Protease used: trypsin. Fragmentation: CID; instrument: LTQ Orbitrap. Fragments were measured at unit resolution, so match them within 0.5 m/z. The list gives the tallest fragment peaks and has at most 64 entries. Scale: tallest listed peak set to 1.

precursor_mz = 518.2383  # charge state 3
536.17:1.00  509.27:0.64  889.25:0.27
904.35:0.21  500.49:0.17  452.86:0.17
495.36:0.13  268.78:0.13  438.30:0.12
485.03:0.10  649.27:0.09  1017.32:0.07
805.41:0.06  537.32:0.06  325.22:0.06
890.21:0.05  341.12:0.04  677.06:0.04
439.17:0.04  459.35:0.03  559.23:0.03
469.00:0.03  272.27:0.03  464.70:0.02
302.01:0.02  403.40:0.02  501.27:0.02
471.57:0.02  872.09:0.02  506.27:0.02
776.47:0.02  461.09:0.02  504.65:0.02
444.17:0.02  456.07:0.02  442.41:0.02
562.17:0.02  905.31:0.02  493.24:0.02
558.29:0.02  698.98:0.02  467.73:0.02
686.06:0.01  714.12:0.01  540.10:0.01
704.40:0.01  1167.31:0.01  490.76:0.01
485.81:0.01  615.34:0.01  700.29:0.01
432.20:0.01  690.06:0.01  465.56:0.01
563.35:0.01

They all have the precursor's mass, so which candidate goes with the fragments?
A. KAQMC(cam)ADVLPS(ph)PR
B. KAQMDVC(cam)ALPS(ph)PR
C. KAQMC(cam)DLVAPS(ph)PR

Option: A; peptide: KAQMC(cam)ADVLPS(ph)PR. Matched b and y ions by option: 17 for A, 13 for B and 10 for C.

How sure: 0.99
Fragment annotation: 268.78 = y4^2, 272.27 = y2, 325.22 = y5^2, 341.12 = y3-H3PO4, 403.40 = b7^2, 438.30 = y4-H3PO4, 452.86 = b8^2, 500.49 = b9-H2O^2, 509.27 = b9^2, 536.17 = y4, 537.32 = y4 13C, 649.27 = y5, 805.41 = b7, 904.35 = b8, 905.31 = b8 13C, 1017.32 = b9